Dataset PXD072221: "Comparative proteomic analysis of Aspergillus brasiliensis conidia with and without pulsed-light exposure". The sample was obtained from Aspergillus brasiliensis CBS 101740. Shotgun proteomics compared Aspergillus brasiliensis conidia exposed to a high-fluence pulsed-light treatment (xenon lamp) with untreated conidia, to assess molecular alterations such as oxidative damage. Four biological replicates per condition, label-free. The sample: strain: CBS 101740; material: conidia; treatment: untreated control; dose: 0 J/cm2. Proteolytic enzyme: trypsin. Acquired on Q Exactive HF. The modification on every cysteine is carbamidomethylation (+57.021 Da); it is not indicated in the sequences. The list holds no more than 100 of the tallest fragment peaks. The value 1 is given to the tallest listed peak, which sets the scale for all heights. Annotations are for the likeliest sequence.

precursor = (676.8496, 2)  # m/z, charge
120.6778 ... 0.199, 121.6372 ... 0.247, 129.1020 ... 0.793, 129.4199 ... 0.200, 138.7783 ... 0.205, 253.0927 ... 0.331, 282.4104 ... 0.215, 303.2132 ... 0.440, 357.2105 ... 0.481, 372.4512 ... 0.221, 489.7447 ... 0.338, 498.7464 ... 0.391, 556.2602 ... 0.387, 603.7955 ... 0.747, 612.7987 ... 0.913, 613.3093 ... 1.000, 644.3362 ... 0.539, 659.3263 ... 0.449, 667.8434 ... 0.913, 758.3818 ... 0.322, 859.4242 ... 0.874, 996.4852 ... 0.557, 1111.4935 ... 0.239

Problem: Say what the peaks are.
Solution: y2+ (303.2132); y5+ (644.3362); y6+ (758.3818); y7+ (859.4242); y8+ (996.4852); y8++ (498.7464); y9++ (556.2602); y10++ (612.7987); b3+ (357.2105); b10++ (603.7955); y1-H2O+ (129.1020); y8-H2O++ (489.7447); prec-H2O++ (667.8434); int. DH (253.0927)

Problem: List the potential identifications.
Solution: KLDHTNPEDRK
Est. probability: 99%

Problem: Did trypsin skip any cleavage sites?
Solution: Cleavage was missed after K1 and R10, for a total of 2.

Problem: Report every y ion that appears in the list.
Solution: y2, y5, y6, y7, y8, y9 and y10.

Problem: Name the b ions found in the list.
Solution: b3 and b10.